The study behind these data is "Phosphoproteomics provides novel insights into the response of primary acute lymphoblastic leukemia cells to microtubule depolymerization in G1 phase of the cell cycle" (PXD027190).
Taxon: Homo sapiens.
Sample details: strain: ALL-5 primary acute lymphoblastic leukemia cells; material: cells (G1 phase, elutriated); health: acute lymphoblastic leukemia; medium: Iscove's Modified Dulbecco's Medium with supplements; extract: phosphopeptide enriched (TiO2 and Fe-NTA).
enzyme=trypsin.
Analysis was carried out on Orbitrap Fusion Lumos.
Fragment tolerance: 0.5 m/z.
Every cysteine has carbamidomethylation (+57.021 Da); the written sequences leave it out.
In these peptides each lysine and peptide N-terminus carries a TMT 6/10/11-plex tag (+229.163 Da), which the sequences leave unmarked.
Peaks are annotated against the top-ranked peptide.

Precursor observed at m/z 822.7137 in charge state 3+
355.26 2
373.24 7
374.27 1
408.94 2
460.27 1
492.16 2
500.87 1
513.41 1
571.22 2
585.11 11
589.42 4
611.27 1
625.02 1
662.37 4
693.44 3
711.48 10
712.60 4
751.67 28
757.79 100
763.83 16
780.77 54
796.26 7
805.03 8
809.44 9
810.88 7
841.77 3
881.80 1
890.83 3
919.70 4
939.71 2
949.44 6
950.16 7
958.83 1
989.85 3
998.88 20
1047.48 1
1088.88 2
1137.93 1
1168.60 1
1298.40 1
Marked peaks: 373.24 [y3], 809.44 [y7], 589.42 [b3], 585.11 [b9++], 513.41 [y5-H3PO4], 711.48 [y7-H3PO4], 949.44 [y9-H3PO4], 890.83 [y18-H3PO4++], 780.77 [b14-H3PO4++], 919.70 [b16-H2O++], 998.88 [b18-H3PO4++], 374.27 [y3 iso1], 712.60 [y7-H3PO4 iso1]
Shortlist:
#1 TEEARPSPAPGPGT[+79.9663]PTGT[+79.9663]PTR | 90%
Modified residues: phosphorylation on T14 and phosphorylation on T18
Elemental formula: C95[13C]4H163N28[15N]O40P2
Mass error: +0.0 ppm
Matched intensity: 39%
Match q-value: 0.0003
Source protein: TBC1 domain family member 10B (TBC1D10B, Q4KMP7)
Residues: 135-155
Residues whose order the peaks leave open: T1-E3, A4-A9, P10-T14, P15-T18, P19-R21